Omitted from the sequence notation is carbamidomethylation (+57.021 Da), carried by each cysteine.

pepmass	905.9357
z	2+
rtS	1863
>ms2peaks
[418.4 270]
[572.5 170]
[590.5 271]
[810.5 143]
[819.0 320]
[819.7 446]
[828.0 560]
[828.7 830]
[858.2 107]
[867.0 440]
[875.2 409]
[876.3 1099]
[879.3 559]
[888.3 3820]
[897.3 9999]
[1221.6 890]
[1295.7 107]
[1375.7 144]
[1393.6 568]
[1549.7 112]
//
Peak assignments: 418.4 = y3, 590.5 = y5, 1221.6 = b13, 1393.6 = b15, 819.0 = b17^2, 1375.7 = b15-18, 897.3 = p-18^2
Rank 1: SRTASLSSATSGDGN(+0.98)RSR (confidence 0.60)
Neutral mass: 1809.857 Da

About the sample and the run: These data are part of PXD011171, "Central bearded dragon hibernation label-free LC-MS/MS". Organism: Pogona vitticeps. Proteolysis: trypsin. What were the spectra measured on? Orbitrap Fusion Lumos. Expect fragment mass errors of up to 0.5 m/z.